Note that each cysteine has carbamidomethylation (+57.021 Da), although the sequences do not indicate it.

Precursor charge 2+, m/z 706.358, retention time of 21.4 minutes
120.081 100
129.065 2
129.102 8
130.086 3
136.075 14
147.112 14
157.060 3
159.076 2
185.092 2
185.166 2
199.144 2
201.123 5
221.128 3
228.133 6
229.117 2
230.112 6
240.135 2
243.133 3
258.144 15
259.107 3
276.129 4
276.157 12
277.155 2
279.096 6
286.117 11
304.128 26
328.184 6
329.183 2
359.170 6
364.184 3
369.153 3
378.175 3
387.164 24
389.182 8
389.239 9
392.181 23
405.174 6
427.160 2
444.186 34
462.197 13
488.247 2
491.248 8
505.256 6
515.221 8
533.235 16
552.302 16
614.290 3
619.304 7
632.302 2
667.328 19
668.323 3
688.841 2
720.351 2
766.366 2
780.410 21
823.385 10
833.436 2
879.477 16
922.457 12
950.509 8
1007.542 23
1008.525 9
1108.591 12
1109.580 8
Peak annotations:
147.11	y1+
276.16	y2+
389.24	y3+
552.30	y4+
667.33	y5+
780.41	y6+
879.48	y7+
950.51	y8+
1007.54	y9+
1108.59	y10+
157.06	b1+
304.13	b2+
405.17	b3+
462.20	b4+
533.24	b5+
632.30	b6+
129.10	y1-H2O+
130.09	y1-NH3+
258.14	y2-H2O+
286.12	b2-H2O+
387.16	b3-H2O+
444.19	b4-H2O+
515.22	b5-H2O+
614.29	b6-H2O+
129.07	a1+
159.08	internal-TG
201.12	internal-ID-CO
228.13	internal-GAV
229.12	internal-ID
230.11	internal-TGA
243.13	internal-IE
277.16	internal-YI
279.10	internal-DY
328.18	internal-VID
329.18	internal-TGAV
392.18	internal-IDY
491.25	internal-VIDY
120.08	imm F
136.08	imm Y
Best hit: [+27.9949]-QFTGAVIDYIEK, probability 0.90
Modifications: formylation on the N-terminus
Bonds covered: 11 of 11
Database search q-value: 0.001
Source protein: Isocitrate dehydrogenase [NAD] regulatory subunit B, mitochondrial (idhB, Q54B68)
Protein positions: 346-357
Neutral mass: 1410.701 Da
Order not shown by the fragments: none

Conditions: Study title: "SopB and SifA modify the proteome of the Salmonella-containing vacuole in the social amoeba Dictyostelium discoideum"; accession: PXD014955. Organisms in this study: Dictyostelium discoideum and Salmonella enterica subsp. enterica serovar Typhimurium str. 14028S. Recorded for this sample: fraction: gel slice 7. The peptides result from digestion with trypsin. Acquisition details: instrument Q Exactive, fragmentation HCD.